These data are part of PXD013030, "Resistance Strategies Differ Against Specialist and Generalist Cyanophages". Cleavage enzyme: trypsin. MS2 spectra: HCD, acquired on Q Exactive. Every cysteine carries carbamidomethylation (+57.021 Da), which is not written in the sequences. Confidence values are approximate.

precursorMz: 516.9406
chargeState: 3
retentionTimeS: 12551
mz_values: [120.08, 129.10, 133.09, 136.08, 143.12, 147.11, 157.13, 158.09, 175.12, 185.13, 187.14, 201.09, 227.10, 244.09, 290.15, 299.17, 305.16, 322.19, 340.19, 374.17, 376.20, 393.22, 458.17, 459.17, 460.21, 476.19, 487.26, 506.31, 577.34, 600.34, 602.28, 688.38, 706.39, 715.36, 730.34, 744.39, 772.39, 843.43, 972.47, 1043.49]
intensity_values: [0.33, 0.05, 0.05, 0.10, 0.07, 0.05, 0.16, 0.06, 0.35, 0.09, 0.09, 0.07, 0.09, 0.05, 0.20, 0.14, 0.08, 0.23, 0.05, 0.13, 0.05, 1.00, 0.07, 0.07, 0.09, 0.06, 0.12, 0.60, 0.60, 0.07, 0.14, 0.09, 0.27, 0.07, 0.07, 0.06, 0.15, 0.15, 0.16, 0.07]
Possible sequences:
1. LPEFLDGAEAIAFR [near certain, 98%]
Modifications: none
Molecular formula: C72H109N17O21
Precursor error: +1.0 ppm
Explained intensity: 81%
Observed mass: 1547.800 Da
Fragment annotation: imm(F) at 120.08, AI-CO internal at 157.13, y1-NH3 at 158.09, y1 at 175.12, AI internal at 185.13, AE internal at 201.09, PE internal at 227.10, DGA internal at 244.09, y2-NH3 at 305.16, y2 at 322.19, b3 at 340.19, PEF internal at 374.17, y3-NH3 at 376.20, y3 at 393.22, b4 at 487.26, y4 at 506.31, y5 at 577.34, b5 at 600.34, PEFLD internal at 602.28, y6-H2O at 688.38, y6 at 706.39, b6 at 715.36, a7 at 744.39, b7 at 772.39, b8 at 843.43, b9 at 972.47